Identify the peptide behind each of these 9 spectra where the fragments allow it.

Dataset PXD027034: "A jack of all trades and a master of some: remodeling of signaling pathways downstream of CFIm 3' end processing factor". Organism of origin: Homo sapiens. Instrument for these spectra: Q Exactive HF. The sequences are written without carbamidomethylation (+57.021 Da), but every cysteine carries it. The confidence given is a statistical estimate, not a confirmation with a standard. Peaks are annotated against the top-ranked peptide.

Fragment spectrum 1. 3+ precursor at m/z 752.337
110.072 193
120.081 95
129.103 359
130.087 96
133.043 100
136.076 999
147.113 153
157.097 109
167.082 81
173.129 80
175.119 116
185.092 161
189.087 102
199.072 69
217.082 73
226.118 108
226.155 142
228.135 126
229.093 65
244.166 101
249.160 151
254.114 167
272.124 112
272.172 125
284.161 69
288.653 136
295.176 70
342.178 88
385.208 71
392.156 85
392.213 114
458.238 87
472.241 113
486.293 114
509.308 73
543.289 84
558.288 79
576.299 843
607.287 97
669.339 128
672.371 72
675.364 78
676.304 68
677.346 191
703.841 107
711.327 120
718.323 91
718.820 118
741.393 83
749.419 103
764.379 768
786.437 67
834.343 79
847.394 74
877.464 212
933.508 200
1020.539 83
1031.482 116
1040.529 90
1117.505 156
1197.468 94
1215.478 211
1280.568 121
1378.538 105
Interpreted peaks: no assignments
Suggested sequence: no peptide assigned

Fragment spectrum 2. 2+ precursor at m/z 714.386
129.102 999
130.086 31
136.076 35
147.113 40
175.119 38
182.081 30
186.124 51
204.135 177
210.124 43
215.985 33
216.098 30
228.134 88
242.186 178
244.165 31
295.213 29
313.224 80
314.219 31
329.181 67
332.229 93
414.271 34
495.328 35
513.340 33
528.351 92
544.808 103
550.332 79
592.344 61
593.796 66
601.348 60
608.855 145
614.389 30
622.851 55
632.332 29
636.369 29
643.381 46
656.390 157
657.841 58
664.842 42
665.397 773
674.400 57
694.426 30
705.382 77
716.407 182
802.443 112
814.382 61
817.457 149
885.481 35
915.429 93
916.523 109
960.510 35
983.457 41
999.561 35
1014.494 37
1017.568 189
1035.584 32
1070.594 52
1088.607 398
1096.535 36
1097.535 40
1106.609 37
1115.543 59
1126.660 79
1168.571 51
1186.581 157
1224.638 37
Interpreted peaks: 175.119 is y1 | 1115.543 is y8 | 1186.581 is y9 | 593.796 is y9++ | 242.186 is b2 | 313.224 is b3 | 643.381 is y5-H3PO4 | 1017.568 is y8-H3PO4 | 1097.535 is y8-H2O | 1088.607 is y9-H3PO4 | 1168.571 is y9-H2O | 544.808 is y9-H3PO4++ | 601.348 is y10-H3PO4++ | 295.213 is b3-H2O | 665.397 is parent-H3PO4++ | 705.382 is parent-H2O++
Suggested sequence: KLANLFSRRS[Phospho]R
Confidence: 55%
Other possibilities: KLANLFS[Phospho]RRSR [40%]
Same sequence; the site is what is uncertain.

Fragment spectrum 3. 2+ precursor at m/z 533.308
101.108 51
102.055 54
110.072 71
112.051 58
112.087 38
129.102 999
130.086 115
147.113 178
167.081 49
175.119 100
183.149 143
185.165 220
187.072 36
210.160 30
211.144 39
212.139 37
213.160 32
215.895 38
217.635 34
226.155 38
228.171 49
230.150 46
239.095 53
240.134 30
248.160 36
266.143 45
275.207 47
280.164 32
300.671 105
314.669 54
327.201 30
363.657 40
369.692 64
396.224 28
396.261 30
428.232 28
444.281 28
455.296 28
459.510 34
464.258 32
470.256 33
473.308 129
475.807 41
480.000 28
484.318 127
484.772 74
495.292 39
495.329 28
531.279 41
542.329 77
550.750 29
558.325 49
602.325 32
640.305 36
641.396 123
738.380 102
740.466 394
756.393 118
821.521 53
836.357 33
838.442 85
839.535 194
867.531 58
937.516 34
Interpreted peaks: 147.113 is y1 | 275.207 is y2 | 473.308 is y4 | 640.305 is y5 | 838.442 is y7 | 937.516 is y8 | 228.171 is b2 | 129.102 is y1-H2O | 130.086 is y1-NH3 | 455.296 is y4-H2O | 542.329 is y5-H3PO4 | 641.396 is y6-H3PO4 | 740.466 is y7-H3PO4 | 839.535 is y8-H3PO4 | 210.160 is b2-H2O | 211.144 is b2-NH3 | 495.329 is b5-H3PO4 | 821.521 is b8-H3PO4 | 101.108 is a1 | 484.318 is parent-H3PO4++ | 327.201 is PTK internal
Suggested sequence: KVVVS[Phospho]PTKK
Confidence: 99%
Other possibilities: -
PTMs: phosphorylation on S5
Elemental formula: C45H85N12O15P
Protein match: Nucleolin (NCL, P19338)
Order not shown by the fragments: P6-T7

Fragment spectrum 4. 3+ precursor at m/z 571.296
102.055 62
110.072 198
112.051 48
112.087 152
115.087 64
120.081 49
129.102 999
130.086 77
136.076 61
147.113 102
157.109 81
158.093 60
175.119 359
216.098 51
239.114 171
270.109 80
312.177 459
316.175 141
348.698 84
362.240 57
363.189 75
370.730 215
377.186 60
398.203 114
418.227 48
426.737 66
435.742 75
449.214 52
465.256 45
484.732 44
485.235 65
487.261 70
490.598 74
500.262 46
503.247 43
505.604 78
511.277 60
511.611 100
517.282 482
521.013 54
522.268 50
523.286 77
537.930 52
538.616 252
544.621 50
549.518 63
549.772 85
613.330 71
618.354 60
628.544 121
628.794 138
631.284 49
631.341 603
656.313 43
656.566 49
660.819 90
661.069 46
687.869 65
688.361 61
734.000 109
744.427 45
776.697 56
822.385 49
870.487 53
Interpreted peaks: no assignments
Suggested sequence: no confident match

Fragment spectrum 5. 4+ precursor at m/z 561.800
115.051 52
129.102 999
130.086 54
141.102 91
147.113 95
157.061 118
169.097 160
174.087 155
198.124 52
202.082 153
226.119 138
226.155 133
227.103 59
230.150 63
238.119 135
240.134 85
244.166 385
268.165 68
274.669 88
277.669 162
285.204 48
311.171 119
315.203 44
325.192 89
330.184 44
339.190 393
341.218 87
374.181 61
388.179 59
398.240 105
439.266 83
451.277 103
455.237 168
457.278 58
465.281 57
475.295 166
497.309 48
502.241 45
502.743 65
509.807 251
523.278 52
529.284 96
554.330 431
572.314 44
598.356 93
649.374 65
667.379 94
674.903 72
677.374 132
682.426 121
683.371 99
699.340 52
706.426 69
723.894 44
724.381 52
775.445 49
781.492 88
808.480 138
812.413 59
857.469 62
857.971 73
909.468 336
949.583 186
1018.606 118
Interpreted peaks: 147.113 is y1 | 244.166 is y2 | 315.203 is y3 | 457.278 is y5 | 554.330 is y6 | 277.669 is y6++ | 682.426 is y7 | 781.492 is y8 | 949.583 is y10 | 475.295 is y10++ | 723.894 is y14++ | 857.469 is y17++ | 202.082 is b2 | 699.340 is b7 | 129.102 is y1-H2O | 130.086 is y1-NH3 | 226.155 is y2-H2O | 1018.606 is y11-H3PO4 | 509.807 is y11-H3PO4++ | 674.903 is y14-H3PO4++ | 808.480 is y17-H3PO4++ | 174.087 is a2 | 240.134 is PAA internal | 268.165 is PAV internal | 311.171 is PAAA internal | 598.356 is PAVTTK internal | 857.971 is y17++ isotope
Suggested sequence: NSSNKPAVTTKS[Phospho]PAVKPAAAPK
Confidence: 95%
Other possibilities: -
PTMs: phosphorylation on S12
Elemental formula: C94H163N28O33P
Protein match: Nucleolar and coiled-body phosphoprotein 1 (NOLC1, Q14978)
Order not shown by the fragments: N1-S2, S3-K5, P6-A7, T9-S12, P13-A14

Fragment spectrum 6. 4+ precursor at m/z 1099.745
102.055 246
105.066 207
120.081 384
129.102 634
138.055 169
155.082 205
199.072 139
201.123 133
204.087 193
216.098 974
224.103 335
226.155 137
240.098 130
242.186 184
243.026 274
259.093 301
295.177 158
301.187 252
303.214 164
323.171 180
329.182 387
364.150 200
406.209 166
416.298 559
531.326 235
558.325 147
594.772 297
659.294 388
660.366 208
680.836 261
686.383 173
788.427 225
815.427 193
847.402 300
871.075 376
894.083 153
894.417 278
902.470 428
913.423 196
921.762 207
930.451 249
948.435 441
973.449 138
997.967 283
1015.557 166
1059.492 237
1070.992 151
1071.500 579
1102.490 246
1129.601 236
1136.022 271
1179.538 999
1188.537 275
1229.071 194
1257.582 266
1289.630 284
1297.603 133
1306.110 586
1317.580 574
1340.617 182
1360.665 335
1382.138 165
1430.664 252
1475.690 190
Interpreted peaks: 303.214 is y2 | 416.298 is y3 | 531.326 is y4 | 660.366 is y5 | 788.427 is y6 | 902.470 is y7 | 1015.557 is y8 | 1129.601 is y9 | 1289.630 is y10 | 1360.665 is y11 | 680.836 is y11++ | 1475.690 is y12 | 847.402 is y14++ | 948.435 is y16++ | 997.967 is y17++ | 1071.500 is y18++ | 1136.022 is y19++ | 1179.538 is y20++ | 1229.071 is y21++ | 1257.582 is y22++ | 1306.110 is y23++ | 871.075 is y23+++ | 216.098 is b2 | 329.182 is b3 | 558.325 is b5 | 686.383 is b6 | 815.427 is b7 | 930.451 is b8 | 1059.492 is b9 | 1188.537 is b10 | 594.772 is b10++ | 1317.580 is b11 | 659.294 is b11++ | 1430.664 is b12 | 129.102 is y1-H2O | 1297.603 is y23-NH3++ | 1340.617 is y24-H3PO4++ | 199.072 is b2-NH3 | 913.423 is b8-NH3 | 301.187 is a3 | 155.082 is PG internal | 201.123 is IS internal | 242.186 is LK internal | 259.093 is EE internal | 364.150 is SEF internal | 102.055 is E immonium | 120.081 is F immonium
Suggested sequence: SQLKTQEDEEEISTS[Phospho]PGVSEFVSDAFDACNLNQEDLRK
Confidence: 90%
Other possibilities: -
PTMs: phosphorylation on S15
Elemental formula: C180H284N49O75PS
Protein match: Synapse-associated protein 1 (SYAP1, Q96A49)
Order not shown by the fragments: S1-Q2, K4-T5, S13-S15, S23-D24, A25-F26, R37-K38

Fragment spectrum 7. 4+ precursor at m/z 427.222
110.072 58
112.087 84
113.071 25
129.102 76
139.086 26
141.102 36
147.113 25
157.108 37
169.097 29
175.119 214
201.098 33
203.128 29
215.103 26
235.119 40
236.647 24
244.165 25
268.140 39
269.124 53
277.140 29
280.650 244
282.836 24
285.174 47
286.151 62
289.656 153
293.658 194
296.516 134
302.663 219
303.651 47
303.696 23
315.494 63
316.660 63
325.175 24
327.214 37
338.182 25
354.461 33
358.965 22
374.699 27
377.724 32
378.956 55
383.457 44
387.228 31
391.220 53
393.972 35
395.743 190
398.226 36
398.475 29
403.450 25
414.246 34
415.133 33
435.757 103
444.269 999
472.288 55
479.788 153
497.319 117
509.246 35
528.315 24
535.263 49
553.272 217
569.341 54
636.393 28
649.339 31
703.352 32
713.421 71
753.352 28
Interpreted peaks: 175.119 is y1 | 497.319 is y4 | 327.214 is y5++ | 395.743 is y6++ | 444.269 is y7++ | 296.516 is y7+++ | 479.788 is y8++ | 528.315 is y9++ | 286.151 is b2 | 157.108 is y1-H2O | 636.393 is y5-NH3 | 387.228 is y6-NH3++ | 435.757 is y7-NH3++ | 268.140 is b2-H2O | 269.124 is b2-NH3 | 553.272 is b5-H3PO4 | 277.140 is b5-H3PO4++ | 141.102 is PA-CO internal | 169.097 is PA internal | 235.119 is PH internal | 391.220 is PHR internal | 713.421 is PHRPPK internal | 110.072 is H immonium | 112.087 is R-NH3 immonium
Suggested sequence: ERPTS[Phospho]PAPHRPPKR
Confidence: 70%
Other possibilities: ERPT[Phospho]SPAPHRPPKR [25%]
Same sequence; the site is what is uncertain.
Protein match: NAD-dependent protein deacylase sirtuin-6 (SIRT6, Q8N6T7)

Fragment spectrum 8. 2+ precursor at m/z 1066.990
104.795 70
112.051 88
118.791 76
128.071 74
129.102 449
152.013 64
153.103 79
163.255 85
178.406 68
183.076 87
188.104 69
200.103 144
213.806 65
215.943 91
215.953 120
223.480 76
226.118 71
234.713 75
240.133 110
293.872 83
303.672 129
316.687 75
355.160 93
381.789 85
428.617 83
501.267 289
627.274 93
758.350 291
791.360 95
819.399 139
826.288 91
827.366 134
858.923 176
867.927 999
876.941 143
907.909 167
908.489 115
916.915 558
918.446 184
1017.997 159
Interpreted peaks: no assignments
Suggested sequence: none found

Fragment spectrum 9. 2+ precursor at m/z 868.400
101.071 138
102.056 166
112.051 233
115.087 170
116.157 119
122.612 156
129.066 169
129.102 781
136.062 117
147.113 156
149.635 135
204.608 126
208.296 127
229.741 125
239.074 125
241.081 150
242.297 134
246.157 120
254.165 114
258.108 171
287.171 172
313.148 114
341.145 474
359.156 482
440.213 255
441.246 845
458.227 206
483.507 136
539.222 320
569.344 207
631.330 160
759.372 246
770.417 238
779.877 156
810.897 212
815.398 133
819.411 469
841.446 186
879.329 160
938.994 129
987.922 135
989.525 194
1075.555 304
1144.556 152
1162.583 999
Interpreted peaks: 147.113 is y1 | 539.222 is y5 | 129.102 is y1-H2O | 287.171 is y3-H3PO4 | 441.246 is y5-H3PO4 | 569.344 is y6-H3PO4 | 770.417 is y8-H3PO4 | 841.446 is y9-H3PO4 | 1075.555 is y11-H3PO4 | 1162.583 is y12-H3PO4 | 631.330 is y13-H3PO4++ | 258.108 is b3-H2O | 359.156 is b4-H2O | 458.227 is b5-H2O | 819.411 is parent-H3PO4++
Suggested sequence: SSTTVSSFANSKPGS[Phospho]AK
Confidence: 99%
Other possibilities: -
PTMs: phosphorylation on S15
Elemental formula: C69H115N20O30P
Protein match: Cullin-4B (CUL4B, Q13620)
Order not shown by the fragments: S1-K12, P13-A16